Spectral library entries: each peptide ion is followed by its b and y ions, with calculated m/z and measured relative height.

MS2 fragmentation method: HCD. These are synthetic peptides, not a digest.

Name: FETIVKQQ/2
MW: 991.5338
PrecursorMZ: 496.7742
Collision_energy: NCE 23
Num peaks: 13
147.076 6 y1
275.135 6 y2
277.118 73 b2
358.719 7 y6++
378.166 23 b3
403.230 27 y3
491.250 5 b4
502.298 46 y4
590.318 3 b5
615.382 25 y5
716.430 100 y6
845.473 9 y7
846.472 8 b7

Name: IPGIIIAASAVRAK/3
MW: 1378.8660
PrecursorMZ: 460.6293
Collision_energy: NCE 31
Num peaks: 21
211.144 13 b2
218.150 3 y2
268.166 80 b3
316.198 10 y6++
351.716 17 y7++
381.250 73 b4
387.235 27 y8++
443.777 43 y9++
494.334 43 b5
500.319 50 y10++
544.357 13 y5
556.861 17 y11++
585.372 60 y12++
607.418 7 b6
631.389 53 y6
633.898 70 y13++
678.455 3 b7
702.426 67 y7
773.463 100 y8
886.547 50 y9
999.631 17 y10

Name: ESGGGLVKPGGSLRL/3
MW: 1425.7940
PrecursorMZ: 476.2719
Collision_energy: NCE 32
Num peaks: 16
217.082 3 b2
350.211 33 y7++
401.287 2 y3
414.259 27 y8++
463.793 16 y9++
488.319 1 y4
520.335 7 y10++
545.341 4 y5
548.846 19 y11++
577.356 13 y12++
602.362 15 y6
605.867 24 y13++
649.383 8 y14++
699.415 100 y7
827.510 9 y8
926.578 3 y9

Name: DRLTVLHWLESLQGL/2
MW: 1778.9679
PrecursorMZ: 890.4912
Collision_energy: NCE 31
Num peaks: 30
132.102 18 y1
159.095 27 Imm-W
189.123 9 y2
272.135 7 b2
317.182 35 y3
385.219 3 b3
418.243 66 b7++
430.266 3 y4
486.267 9 b4
511.283 82 b8++
517.298 5 y5
567.825 48 b9++
585.336 28 b5
632.346 93 b10++
646.341 7 y6
675.862 91 b11++
698.420 67 b6
732.404 17 b12++
759.425 9 y7
796.433 49 b13++
824.944 18 b14++
832.978 5 y14++
835.478 100 b7
945.504 8 y8
1021.558 27 b8
1082.563 16 y9
1134.642 23 b9
1263.684 23 b10
1350.716 11 b11
1463.801 17 b12

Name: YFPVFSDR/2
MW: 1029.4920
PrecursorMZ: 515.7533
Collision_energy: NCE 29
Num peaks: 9
175.119 7 y1
311.139 11 b2
360.687 80 y6++
377.178 5 y3
434.222 3 y7++
524.246 46 y4
623.315 16 y5
720.367 100 y6
867.436 2 y7

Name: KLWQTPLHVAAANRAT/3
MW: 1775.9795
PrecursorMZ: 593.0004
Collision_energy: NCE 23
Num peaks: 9
502.787 100 b8++
552.322 80 b9++
587.840 40 b10++
603.321 40 y6
674.358 80 y7
675.368 20 y13++
768.408 60 y14++
773.426 40 y8
824.950 40 y15++

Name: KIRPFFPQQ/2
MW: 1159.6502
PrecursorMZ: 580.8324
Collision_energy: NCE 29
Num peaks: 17
147.076 41 y1
242.186 4 b2
275.135 4 y2
372.188 65 y3
395.242 11 b6++
398.287 20 b3
443.769 38 b7++
495.340 1 b4
507.798 86 b8++
519.256 7 y4
642.409 13 b5
763.377 6 y6
789.477 100 b6
886.530 4 b7
919.478 8 y7
1014.588 26 b8
1032.562 7 y8

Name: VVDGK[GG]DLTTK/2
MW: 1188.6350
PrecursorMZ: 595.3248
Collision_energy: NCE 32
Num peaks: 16
147.113 10 y1
199.144 22 b2
248.160 7 y2
314.171 5 b3
349.208 9 y3
410.232 3 y6++
438.743 5 y7++
462.292 8 y4
496.256 7 y8++
545.791 12 y9++
577.319 12 y5
613.330 3 b5
819.457 6 y6
876.479 22 y7
991.505 100 y8
1090.574 12 y9

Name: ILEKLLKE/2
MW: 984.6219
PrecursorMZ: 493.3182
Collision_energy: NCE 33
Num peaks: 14
148.060 24 y1
227.175 47 b2
276.155 46 y2
356.218 10 b3
380.234 6 y6++
389.239 26 y3
436.776 34 y7++
484.313 68 b4
502.324 19 y4
597.397 53 b5
630.419 39 y5
710.481 20 b6
759.461 100 y6
872.545 68 y7

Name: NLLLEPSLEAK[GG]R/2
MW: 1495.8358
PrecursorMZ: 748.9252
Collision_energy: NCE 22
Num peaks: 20
175.119 2 y1
228.134 17 b2
341.218 42 b3
417.257 1 y2
454.302 23 b4
457.756 4 y7++
488.294 2 y3
522.278 3 y8++
578.820 3 y9++
583.345 33 b5
617.337 3 y4
635.362 19 y10++
691.904 3 y11++
730.421 1 y5
817.453 3 y6
914.505 100 y7
1043.548 36 y8
1156.632 28 y9
1269.716 7 y10
1322.731 1 b11

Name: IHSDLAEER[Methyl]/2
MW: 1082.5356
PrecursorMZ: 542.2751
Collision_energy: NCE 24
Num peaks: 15
189.135 4 y1
251.150 53 b2
318.177 8 y2
338.182 6 b3
447.220 2 y3
453.209 4 b4
485.733 82 y8++
518.257 6 y4
566.293 2 b5
631.341 7 y5
637.330 1 b6
746.368 11 y6
766.373 3 b7
833.400 100 y7
970.459 3 y8

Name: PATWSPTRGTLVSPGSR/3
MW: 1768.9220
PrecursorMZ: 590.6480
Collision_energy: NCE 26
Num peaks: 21
169.097 22 b2
175.119 1 y1
208.616 1 y4++
252.132 3 y5++
270.145 14 b3
416.225 5 y4
456.224 3 b4
503.257 7 y5
528.267 2 b10++
543.256 2 b5
584.809 5 b11++
602.326 5 y6
614.344 30 y12++
634.343 3 b12++
657.860 51 y13++
677.859 2 b13++
715.410 1 y7
750.900 50 y14++
801.423 100 y15++
836.942 48 y16++
873.479 1 y9